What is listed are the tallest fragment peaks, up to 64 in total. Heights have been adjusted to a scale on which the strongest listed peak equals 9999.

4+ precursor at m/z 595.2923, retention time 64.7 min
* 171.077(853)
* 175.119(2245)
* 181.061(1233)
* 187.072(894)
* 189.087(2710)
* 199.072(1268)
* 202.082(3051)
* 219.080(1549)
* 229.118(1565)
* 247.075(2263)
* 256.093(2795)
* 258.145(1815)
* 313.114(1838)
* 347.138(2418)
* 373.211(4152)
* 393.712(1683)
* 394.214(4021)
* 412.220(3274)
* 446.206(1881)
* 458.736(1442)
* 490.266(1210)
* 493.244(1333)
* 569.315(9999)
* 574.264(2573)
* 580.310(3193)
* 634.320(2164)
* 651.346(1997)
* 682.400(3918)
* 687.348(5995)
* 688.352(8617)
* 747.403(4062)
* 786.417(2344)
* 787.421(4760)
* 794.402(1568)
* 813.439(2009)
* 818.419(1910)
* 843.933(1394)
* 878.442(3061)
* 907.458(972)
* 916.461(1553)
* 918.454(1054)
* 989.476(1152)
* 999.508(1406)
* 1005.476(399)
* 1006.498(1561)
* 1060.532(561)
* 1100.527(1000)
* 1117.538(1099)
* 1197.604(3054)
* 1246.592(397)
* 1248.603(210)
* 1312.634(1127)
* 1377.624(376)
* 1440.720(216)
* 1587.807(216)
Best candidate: STMDASVVFKDPTGEMLGTVHR
Est. probability: 0.99
Modifications: none
Molecular formula: C101H164N28O34S2
Monoisotopic mass: 2377.1406 Da
Precursor mass error: -0.2 ppm
Share of listed intensity explained: 28%
Protein's organism: Mus musculus
Residues whose order the peaks leave open: S1-T2, M3-V7, P12-T13, G14-E15, G18-H21
Explained peaks: 171.077 -> b(2)-18 | 175.119 -> y(1) | 189.087 -> b(2) | 258.145 -> internal ASV | 490.266 -> internal VFKD | 569.315 -> y(5) | 682.400 -> y(6) | 794.402 -> y(14)^2 | 813.439 -> y(7) | 843.933 -> y(15)^2 | 999.508 -> y(9) | 1197.604 -> y(11) | 1312.634 -> y(12) | 1440.720 -> y(13) | 1587.807 -> y(14)
Likely interfering peptide: SPQVPAAQQMLNFPEK (3+, m/z 595.64): 373.211 -> y(3) | 412.220 -> b(4) | 580.310 -> b(6) | 634.320 -> y(5) | 651.346 -> b(7) | 747.403 -> y(6) | 878.442 -> y(7) | 907.458 -> b(9) | 1006.498 -> y(8)

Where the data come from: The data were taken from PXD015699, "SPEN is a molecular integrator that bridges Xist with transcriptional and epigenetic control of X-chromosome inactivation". The sample under study is from Mus musculus. Sample conditions: material: nuclear extract; extract: GFP-trap immunoprecipitate. Protease for the digest: trypsin. For these measurements the instrument was Q Exactive HF-X and fragmentation was done by HCD.